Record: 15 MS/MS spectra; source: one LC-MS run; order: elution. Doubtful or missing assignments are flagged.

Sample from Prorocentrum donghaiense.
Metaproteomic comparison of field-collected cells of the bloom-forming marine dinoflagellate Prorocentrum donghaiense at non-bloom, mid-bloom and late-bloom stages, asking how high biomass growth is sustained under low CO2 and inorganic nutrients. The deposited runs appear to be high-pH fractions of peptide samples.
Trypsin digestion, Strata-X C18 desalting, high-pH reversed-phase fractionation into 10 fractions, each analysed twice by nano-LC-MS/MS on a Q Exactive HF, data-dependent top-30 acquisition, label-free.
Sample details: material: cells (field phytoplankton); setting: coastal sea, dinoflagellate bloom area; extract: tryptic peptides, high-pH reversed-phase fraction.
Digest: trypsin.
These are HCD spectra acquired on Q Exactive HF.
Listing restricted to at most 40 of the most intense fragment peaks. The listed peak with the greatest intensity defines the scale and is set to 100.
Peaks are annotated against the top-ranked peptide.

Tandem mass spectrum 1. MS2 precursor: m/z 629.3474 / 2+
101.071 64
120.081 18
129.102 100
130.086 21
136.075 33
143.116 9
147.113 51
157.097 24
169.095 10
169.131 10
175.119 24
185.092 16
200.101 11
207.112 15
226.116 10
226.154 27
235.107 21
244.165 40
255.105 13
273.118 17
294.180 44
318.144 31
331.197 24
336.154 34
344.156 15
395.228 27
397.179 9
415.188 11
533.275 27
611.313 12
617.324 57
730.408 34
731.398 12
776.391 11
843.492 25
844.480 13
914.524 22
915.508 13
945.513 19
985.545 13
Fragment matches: 147.113 = y1 +K, 244.165 = y2 +P, 331.197 = y3 +S, 617.324 = y7, 730.408 = y8 +L, 843.492 = y9 +L, 914.524 = y10 +A, 273.118 = b3 +GSQ, 344.156 = b4 +A, 129.102 = y1-H2O, 130.086 = y1-NH3, 226.154 = y2-H2O, 255.105 = b3-H2O, 397.179 = b5-H2O, 101.071 = imm Q
Leading candidate: GSQAALLGSAASPK
Match confidence: fairly high, 90%
Theoretical neutral mass: 1256.6725 Da
Precursor neutral mass: 1256.680 Da

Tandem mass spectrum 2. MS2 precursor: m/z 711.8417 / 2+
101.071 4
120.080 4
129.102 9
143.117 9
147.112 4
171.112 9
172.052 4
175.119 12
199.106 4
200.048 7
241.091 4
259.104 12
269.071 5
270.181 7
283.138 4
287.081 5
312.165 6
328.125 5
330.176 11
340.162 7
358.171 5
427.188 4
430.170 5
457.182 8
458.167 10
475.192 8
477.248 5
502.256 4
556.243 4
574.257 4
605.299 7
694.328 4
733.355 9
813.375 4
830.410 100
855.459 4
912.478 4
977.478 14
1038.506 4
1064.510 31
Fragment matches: 175.119 = y1 +R, 605.299 = y7, 733.355 = y9 +GA, 830.410 = y10 +P, 977.478 = y11 +F, 1064.510 = y12 +S, 259.104 = b4, 358.171 = b5 +V, 241.091 = b4-H2O, 340.162 = b5-H2O, 427.188 = b6-H2O, 574.257 = b7-H2O, 330.176 = a5, 283.138 = int. PGAG, 120.080 = imm F
Leading candidate: GSGGVSFPGAGAGSASR isolated at M+1
Match confidence: high, 99%
Theoretical neutral mass: 1420.6695 Da
Precursor neutral mass: 1421.669 Da (M+1 peak)

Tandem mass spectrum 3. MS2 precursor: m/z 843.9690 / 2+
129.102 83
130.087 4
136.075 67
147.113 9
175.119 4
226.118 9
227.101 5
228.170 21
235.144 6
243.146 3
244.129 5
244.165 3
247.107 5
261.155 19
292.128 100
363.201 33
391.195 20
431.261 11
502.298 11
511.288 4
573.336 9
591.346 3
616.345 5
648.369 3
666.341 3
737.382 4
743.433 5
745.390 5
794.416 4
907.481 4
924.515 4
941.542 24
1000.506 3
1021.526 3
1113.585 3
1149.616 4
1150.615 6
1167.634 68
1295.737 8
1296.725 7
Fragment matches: 147.113 = y1 +K, 261.155 = y2 +N, 431.261 = y4 +GL, 502.298 = y5 +A, 573.336 = y6 +A, 743.433 = y8 +GL, 941.542 = y10 +PT, 1167.634 = y12 +PE, 1295.737 = y13 +K, 648.369 = y13++, 292.128 = b3 +AGY, 391.195 = b4 +V, 616.345 = b6 +KP, 745.390 = b7 +E, 1000.506 = b10 +PTG, 1113.585 = b11 +L, 129.102 = y1-H2O, 130.087 = y1-NH3, 243.146 = y2-H2O, 244.129 = y2-NH3, 924.515 = y10-NH3, 1149.616 = y12-H2O, 1150.615 = y12-NH3, 363.201 = a4, 227.101 = int. PE, 228.170 = int. VK, 511.288 = int. PTGLAA, 136.075 = imm Y
Leading candidate: AGYVKPEPTGLAAGLNK isolated at M+1
Match confidence: high, 99%
Theoretical neutral mass: 1684.9148 Da
Precursor neutral mass: 1685.923 Da (M+1 peak)

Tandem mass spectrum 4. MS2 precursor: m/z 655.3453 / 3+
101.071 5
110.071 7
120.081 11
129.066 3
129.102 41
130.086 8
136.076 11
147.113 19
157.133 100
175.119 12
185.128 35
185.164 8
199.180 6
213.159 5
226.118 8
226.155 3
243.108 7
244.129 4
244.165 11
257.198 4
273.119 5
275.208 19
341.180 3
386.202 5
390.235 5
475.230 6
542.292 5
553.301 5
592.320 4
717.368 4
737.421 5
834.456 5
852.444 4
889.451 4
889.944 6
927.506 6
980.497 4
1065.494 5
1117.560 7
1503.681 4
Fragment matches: 147.113 = y1 +K, 275.208 = y2 +K, 390.235 = y3 +D, 553.301 = y4 +Y, 737.421 = y6 +AL, 852.444 = y7 +D, 980.497 = y8 +Q, 1117.560 = y9 +H, 889.451 = y16++, 185.128 = b2 +AI, 129.102 = y1-H2O, 130.086 = y1-NH3, 257.198 = y2-H2O, 157.133 = a2, 129.066 = int. AG, 243.108 = int. AGN, 244.129 = int. DK, 101.071 = imm Q, 110.071 = imm H, 120.081 = imm F, 136.076 = imm Y
Leading candidate: AIAGNFSALHQDALYDKK isolated at M+2
Match confidence: high, 98%
Theoretical neutral mass: 1961.0007 Da
Precursor neutral mass: 1963.014 Da (M+2 peak)

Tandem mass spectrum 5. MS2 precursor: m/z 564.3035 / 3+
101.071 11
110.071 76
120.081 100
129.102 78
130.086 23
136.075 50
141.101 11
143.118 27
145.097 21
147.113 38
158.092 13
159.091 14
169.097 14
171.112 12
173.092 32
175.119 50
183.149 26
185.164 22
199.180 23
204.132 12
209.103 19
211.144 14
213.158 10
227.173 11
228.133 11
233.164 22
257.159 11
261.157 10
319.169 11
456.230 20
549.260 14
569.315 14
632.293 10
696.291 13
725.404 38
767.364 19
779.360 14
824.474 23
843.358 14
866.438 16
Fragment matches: 175.119 = y1 +R, 319.169 = y3 +GS, 456.230 = y4 +H, 569.315 = y5 +L, 725.404 = y7 +GV, 824.474 = y8 +V, 209.103 = b2 +HA, 767.364 = b8, 866.438 = b9 +V, 158.092 = y1-NH3, 110.071 = imm H
Leading candidate: HAATLTDGVVGVLHGSR isolated at M+1
Match confidence: fairly high, 90%
Theoretical neutral mass: 1688.8958 Da
Precursor neutral mass: 1689.889 Da (M+1 peak)

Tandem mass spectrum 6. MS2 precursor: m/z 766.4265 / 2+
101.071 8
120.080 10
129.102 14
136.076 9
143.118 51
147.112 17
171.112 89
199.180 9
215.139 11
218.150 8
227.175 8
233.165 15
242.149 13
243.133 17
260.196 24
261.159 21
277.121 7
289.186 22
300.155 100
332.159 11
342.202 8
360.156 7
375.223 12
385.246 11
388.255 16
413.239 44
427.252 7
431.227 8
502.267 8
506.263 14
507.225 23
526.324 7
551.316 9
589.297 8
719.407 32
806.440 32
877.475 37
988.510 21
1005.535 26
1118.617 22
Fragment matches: 147.112 = y1 +K, 218.150 = y2 +A, 289.186 = y3 +A, 388.255 = y4 +V, 551.316 = y5 +Y, 719.407 = y7 +PA, 806.440 = y8 +S, 877.475 = y9 +A, 1005.535 = y10 +Q, 1118.617 = y11 +L, 171.112 = b2 +AV, 300.155 = b3 +E, 413.239 = b4 +L, 526.324 = b5 +L, 129.102 = y1-H2O, 988.510 = y10-NH3, 143.118 = a2, 385.246 = a4, 199.180 = int. LL-CO, 215.139 = int. EL-CO, 227.175 = int. LL, 242.149 = int. LQ, 243.133 = int. EL, 332.159 = int. PAY, 342.202 = int. VEL, 431.227 = int. PAYV, 502.267 = int. PAYVA, 101.071 = imm Q, 136.076 = imm Y
Leading candidate: AVELLQASPAYVAAK isolated at M+1
Match confidence: fairly high, 90%
Theoretical neutral mass: 1529.8453 Da
Precursor neutral mass: 1530.838 Da (M+1 peak)

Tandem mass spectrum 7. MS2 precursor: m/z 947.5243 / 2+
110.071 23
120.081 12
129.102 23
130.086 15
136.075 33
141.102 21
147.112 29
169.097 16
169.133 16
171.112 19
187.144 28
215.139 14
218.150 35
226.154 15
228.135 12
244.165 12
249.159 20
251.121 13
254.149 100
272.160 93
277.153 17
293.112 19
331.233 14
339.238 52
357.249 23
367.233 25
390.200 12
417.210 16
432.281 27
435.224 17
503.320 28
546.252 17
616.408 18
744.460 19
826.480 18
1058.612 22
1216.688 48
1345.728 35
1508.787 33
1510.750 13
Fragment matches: 147.112 = y1 +K, 218.150 = y2 +A, 331.233 = y3 +I, 432.281 = y4 +T, 503.320 = y5 +A, 744.460 = y7 +QL, 1058.612 = y10 +SNI, 1216.688 = y12 +GT, 1345.728 = y13 +E, 1508.787 = y14 +Y, 171.112 = b2 +IG, 272.160 = b3 +T, 129.102 = y1-H2O, 130.086 = y1-NH3, 254.149 = b3-H2O, 367.233 = b4-H2O, 244.165 = a3, 187.144 = int. TI-CO, 215.139 = int. TI, 228.135 = int. NI, 249.159 = int. IY-CO, 277.153 = int. IY, 293.112 = int. YE, 435.224 = int. GTIY, 136.075 = imm Y
Leading candidate: IGTIYEGTSNIQLATIAK isolated at M+1
Match confidence: high, 99%
Theoretical neutral mass: 1892.0255 Da
Precursor neutral mass: 1893.034 Da (M+1 peak)

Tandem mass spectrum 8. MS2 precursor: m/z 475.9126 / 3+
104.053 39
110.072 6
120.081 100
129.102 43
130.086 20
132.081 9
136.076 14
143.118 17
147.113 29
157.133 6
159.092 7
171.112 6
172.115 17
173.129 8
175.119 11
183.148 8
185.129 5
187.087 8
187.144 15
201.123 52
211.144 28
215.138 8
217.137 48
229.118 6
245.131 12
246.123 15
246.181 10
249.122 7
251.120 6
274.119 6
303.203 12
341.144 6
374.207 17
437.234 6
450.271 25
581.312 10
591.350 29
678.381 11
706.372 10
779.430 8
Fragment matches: 147.113 = y1 +K, 246.181 = y2 +V, 303.203 = y3 +G, 450.271 = y4 +F, 581.312 = y5 +M, 229.118 = b2 +DI, 129.102 = y1-H2O, 130.086 = y1-NH3, 437.234 = b4-NH3, 201.123 = a2, 341.144 = int. PEN, 104.053 = imm M, 120.081 = imm F
Leading candidate: DIKPENFMFGVK isolated at M+1
Match confidence: high, 98%
Theoretical neutral mass: 1423.7170 Da
Precursor neutral mass: 1424.716 Da (M+1 peak)

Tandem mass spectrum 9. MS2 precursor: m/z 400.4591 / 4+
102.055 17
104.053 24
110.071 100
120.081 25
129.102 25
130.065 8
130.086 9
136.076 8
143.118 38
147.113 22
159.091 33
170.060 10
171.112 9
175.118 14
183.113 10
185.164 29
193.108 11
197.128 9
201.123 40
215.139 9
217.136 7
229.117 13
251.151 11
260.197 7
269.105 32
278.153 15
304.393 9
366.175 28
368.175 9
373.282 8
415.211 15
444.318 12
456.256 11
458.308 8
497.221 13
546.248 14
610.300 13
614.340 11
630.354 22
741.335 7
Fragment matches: 147.113 = y1 +K, 278.153 = y2 +M, 415.211 = y3 +H, 546.248 = y4 +M, 129.102 = y1-H2O, 130.086 = y1-NH3, 185.164 = a2, 366.175 = int. DLH, 368.175 = int. VMH, 497.221 = int. DLHM, 102.055 = imm E, 104.053 = imm M, 110.071 = imm H
Leading candidate: VLDLHMIEVMHMK isolated at M+3
Match confidence: medium, 80%
Precursor neutral mass: 1597.807 Da (M+3 peak)

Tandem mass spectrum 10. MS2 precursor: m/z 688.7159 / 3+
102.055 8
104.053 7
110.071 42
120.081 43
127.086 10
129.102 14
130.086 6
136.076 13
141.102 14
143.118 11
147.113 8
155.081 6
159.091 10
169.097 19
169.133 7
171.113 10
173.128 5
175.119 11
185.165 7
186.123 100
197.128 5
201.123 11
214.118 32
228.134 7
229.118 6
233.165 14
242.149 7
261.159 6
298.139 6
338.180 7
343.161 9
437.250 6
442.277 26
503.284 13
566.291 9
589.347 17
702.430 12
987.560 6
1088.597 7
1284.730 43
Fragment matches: 175.119 = y1 +R, 442.277 = y4 +PLG, 589.347 = y5 +F, 702.430 = y6 +L, 987.560 = y9 +GEV, 1284.730 = y12 +PVT, 214.118 = b2 +NV, 343.161 = b3 +E, 186.123 = a2, 143.118 = int. LG-CO, 169.133 = int. PV-CO, 171.113 = int. LG, 173.128 = int. SI-CO, 197.128 = int. PV, 201.123 = int. SI, 229.118 = int. VE, 233.165 = int. LF-CO, 261.159 = int. LF, 338.180 = int. SIH, 437.250 = int. VSIH, 102.055 = imm E, 110.071 = imm H, 120.081 = imm F
Leading candidate: NVEVSIHPVTGEVLFPLGR isolated at M+1
Match confidence: high, 99%
Theoretical neutral mass: 2062.1211 Da
Precursor neutral mass: 2063.126 Da (M+1 peak)

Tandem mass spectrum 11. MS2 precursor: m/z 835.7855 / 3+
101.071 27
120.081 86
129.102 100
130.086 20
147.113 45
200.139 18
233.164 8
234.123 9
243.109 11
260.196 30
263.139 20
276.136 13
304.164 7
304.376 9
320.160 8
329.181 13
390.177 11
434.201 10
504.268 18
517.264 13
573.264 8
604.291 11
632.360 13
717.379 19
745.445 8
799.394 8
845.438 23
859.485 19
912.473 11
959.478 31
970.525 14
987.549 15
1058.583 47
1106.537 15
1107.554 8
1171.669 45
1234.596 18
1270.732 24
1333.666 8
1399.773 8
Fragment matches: 147.113 = y1 +K, 260.196 = y2 +I, 504.268 = y4 +DE, 632.360 = y5 +K, 745.445 = y6 +L, 859.485 = y7 +N, 987.549 = y8 +Q, 1058.583 = y9 +A, 1171.669 = y10 +L, 1270.732 = y11 +V, 200.139 = b2 +KA, 329.181 = b3 +E, 517.264 = b5 +TS, 604.291 = b6 +S, 717.379 = b7 +L, 845.438 = b8 +Q, 959.478 = b9 +N, 1106.537 = b10 +F, 1234.596 = b11 +Q, 1333.666 = b12 +V, 129.102 = y1-H2O, 130.086 = y1-NH3, 970.525 = y8-NH3, 243.109 = int. QN, 276.136 = int. FQ, 390.177 = int. QNF, 101.071 = imm Q, 120.081 = imm F
Leading candidate: KAETSSLQNFQVLAQNLKDEIK isolated at M+1
Match confidence: high, 99%
Theoretical neutral mass: 2503.3282 Da
Precursor neutral mass: 2504.335 Da (M+1 peak)

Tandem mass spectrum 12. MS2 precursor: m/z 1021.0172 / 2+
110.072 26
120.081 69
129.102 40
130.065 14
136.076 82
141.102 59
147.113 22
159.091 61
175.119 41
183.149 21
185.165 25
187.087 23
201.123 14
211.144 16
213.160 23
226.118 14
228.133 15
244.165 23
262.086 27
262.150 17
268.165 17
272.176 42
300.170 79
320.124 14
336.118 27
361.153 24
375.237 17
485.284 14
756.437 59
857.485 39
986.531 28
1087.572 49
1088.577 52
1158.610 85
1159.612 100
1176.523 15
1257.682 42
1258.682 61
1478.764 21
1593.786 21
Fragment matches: 175.119 = y1 +R, 262.150 = y2 +S, 375.237 = y3 +L, 756.437 = y7, 857.485 = y8 +T, 986.531 = y9 +E, 1087.572 = y10 +T, 1158.610 = y11 +A, 1257.682 = y12 +V, 300.170 = b2 +LW, 272.176 = a2, 185.165 = int. VL-CO, 201.123 = int. LS, 213.160 = int. VL, 320.124 = int. FDG, 336.118 = int. DGY, 120.081 = imm F, 136.076 = imm Y, 159.091 = imm W, 1088.577 = y10 13C, 1159.612 = y11 13C, 1258.682 = y12 13C
Leading candidate: LWFDGYVATETPANVLSR isolated at M+2
Match confidence: high, 99%
Theoretical neutral mass: 2038.0160 Da
Precursor neutral mass: 2040.020 Da (M+2 peak)

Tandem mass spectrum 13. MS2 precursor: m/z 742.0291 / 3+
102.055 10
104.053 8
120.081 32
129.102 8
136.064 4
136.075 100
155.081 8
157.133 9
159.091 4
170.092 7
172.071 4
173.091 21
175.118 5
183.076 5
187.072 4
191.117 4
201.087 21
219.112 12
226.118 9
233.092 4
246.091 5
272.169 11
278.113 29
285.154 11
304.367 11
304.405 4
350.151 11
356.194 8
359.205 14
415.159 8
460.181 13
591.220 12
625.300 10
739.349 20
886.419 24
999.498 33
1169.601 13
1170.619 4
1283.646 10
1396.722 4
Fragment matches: 175.118 = y1 +R, 272.169 = y2 +P, 359.205 = y3 +S, 625.300 = y5 +HE, 739.349 = y6 +N, 886.419 = y7 +F, 999.498 = y8 +L, 1169.601 = y10 +GI, 1283.646 = y11 +N, 1396.722 = y12 +L, 201.087 = b2 +EA, 183.076 = b2-H2O, 460.181 = b4-H2O, 591.220 = b5-H2O, 102.055 = a1, 173.091 = a2, 172.071 = int. NG, 191.117 = int. FA-CO, 219.112 = int. FA, 246.091 = int. NM, 278.113 = int. YN, 285.154 = int. LNG, 350.151 = int. MFA, 356.194 = int. ALNG, 104.053 = imm M, 120.081 = imm F, 136.075 = imm Y
Leading candidate: EAYNMFALNGILFNHESPR isolated at M+1
Match confidence: high, 99%
Theoretical neutral mass: 2222.0579 Da
Precursor neutral mass: 2223.065 Da (M+1 peak)

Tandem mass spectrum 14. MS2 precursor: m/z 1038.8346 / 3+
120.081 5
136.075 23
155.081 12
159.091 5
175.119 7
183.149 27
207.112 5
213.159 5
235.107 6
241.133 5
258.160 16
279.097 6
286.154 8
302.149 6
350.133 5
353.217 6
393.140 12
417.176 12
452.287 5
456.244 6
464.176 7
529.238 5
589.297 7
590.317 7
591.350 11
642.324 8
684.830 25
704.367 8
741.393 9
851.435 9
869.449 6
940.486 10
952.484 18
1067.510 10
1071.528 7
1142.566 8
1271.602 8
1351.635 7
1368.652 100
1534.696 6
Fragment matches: 175.119 = y1 +R, 704.367 = y6, 851.435 = y7 +F, 952.484 = y8 +T, 1067.510 = y9 +D, 1271.602 = y11 +GF, 1368.652 = y12 +P, 684.830 = y12++, 286.154 = b2 +WV, 529.238 = b5 +GGE, 642.324 = b6 +I, 741.393 = b7 +V, 869.449 = b8 +Q, 940.486 = b9 +A, 1071.528 = b10 +M, 1142.566 = b11 +A, 1534.696 = b14 +YDN, 1351.635 = y12-NH3, 258.160 = a2, 155.081 = int. PG, 207.112 = int. AY-CO, 213.159 = int. IV, 235.107 = int. AY, 279.097 = int. YD, 302.149 = int. PGF, 350.133 = int. AYD, 393.140 = int. YDN, 417.176 = int. PGFD, 464.176 = int. AYDN, 120.081 = imm F, 136.075 = imm Y, 159.091 = imm W
Leading candidate: WVGGEIVQAMAYDNPIPGFDTFNTNSLR isolated at M+2
Match confidence: high, 98%
Theoretical neutral mass: 3111.4760 Da
Precursor neutral mass: 3113.482 Da (M+2 peak)

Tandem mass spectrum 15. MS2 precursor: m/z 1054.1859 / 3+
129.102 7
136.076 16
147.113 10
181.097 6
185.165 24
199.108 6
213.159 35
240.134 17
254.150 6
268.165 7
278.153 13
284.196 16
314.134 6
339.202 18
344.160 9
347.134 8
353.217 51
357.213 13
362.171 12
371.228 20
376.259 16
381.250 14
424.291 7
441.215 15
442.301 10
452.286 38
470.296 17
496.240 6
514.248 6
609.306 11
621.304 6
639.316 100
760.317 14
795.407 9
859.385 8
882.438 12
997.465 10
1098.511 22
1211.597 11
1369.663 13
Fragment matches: -
Leading candidate: unknown
Precursor neutral mass: 3159.536 Da